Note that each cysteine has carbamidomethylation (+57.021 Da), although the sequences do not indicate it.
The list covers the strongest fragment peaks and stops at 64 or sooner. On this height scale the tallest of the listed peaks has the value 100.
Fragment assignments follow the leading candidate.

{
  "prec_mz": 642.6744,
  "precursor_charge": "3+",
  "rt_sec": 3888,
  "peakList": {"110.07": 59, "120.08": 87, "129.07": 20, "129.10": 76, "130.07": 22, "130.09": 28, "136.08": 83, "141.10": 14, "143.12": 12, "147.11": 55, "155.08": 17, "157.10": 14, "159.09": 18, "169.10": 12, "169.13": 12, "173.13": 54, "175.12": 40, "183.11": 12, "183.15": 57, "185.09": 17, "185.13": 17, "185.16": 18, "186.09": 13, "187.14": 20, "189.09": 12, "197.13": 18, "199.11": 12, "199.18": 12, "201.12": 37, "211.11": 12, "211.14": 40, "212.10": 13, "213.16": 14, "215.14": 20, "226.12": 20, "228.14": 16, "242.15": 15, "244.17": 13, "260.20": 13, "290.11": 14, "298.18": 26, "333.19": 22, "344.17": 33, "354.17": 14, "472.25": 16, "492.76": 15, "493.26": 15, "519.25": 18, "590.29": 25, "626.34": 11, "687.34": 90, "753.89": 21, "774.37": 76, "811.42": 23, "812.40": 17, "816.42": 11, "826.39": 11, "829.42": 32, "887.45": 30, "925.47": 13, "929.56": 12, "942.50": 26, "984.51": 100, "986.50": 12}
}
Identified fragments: 175.12 y1 +R, 333.19 y3 +SA, 519.25 y5 +AD, 590.29 y6 +A, 687.34 y7 +P, 344.17 y7++, 774.37 y8 +S, 984.51 y10 +PL, 492.76 y10++, 242.15 b2 +QL, 829.42 b8, 811.42 b8-H2O, 925.47 b9-NH3, 290.11 int. TMG, 298.18 int. PLS, 493.26 y10++ isotope
Proposed sequence: QLANITMGLPLSPAADSAR
Confidence in the match: 99%
Also possible: none
Molecular formula: C82H140N24O27S; Mass error: -1.4 ppm; Cleavages seen: 9 of 18; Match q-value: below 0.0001; Measured neutral mass: 1925.001 Da

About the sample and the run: Organisms in this study: Homo sapiens and Mus musculus. The sample: strain: C57BL/6; material: cerebellum; genotype: wild type; extract: whole tissue lysate (8 M urea); method: Orbitrap Exploris 480. Cleaved with trypsin. The spectra were recorded with HCD fragmentation.